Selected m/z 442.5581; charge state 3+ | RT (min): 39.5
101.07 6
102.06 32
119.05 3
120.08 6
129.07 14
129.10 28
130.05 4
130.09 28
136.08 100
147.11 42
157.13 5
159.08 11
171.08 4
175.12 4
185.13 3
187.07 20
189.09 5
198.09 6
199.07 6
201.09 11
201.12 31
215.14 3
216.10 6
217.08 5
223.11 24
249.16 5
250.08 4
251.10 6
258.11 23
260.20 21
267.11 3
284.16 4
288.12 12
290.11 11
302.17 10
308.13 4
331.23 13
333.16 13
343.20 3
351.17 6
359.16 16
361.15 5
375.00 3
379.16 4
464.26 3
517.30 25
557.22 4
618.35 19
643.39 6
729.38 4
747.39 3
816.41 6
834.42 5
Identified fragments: 147.11: y1 +K, 260.20: y2 +I, 331.23: y3 +A, 517.30: y5 +GE, 618.35: y6 +T, 747.39: y7 +E, 834.42: y8 +S, 129.07: b2 +AG, 216.10: b3 +S, 379.16: b4 +Y, 129.10: y1-H2O, 130.09: y1-NH3, 729.38: y7-H2O, 816.41: y8-H2O, 198.09: b3-H2O, 361.15: b4-H2O, 101.07: a2, 351.17: a4, 157.13: internal AI-CO, 159.08: internal TG, 185.13: internal AI, 187.07: internal GE, 189.09: internal SE-CO, 199.07: internal SE-H2O, 201.09: internal EA, 201.12: internal LS, 217.08: internal SE, 223.11: internal SY-CO, 251.10: internal SY, 288.12: internal ETG, 290.11: internal GSY-H2O, 308.13: internal GSY, 359.16: internal TGEA, 102.06: imm E, 136.08: imm Y
Ranking:
* AGSYLSETGEAIK (high)
Formula: C57H92N14O22
Mass error: +1.1 ppm
Intensity explained: 84%
Cleavages seen: 10 of 12
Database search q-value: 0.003
Observed mass: 1324.652 Da
Order not shown by the fragments: A1-G2, G9-E10

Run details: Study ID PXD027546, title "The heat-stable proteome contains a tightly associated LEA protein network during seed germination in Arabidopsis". Organism of origin: Arabidopsis thaliana. Heat-stable protein fraction (95 °C, 10 min); filter-aided urea digestion with trypsin/Lys-C; C18 desalting; nanoLC on a PepMap C18 25 cm column with a 120 min gradient; Q Exactive HF, data-dependent top-10 positive-mode acquisition. Recorded for this sample: strain: Col-0; genotype: wild type; extract: heat-stable protein fraction. Digested with trypsin. Fragmentation: HCD; instrument: Q Exactive HF.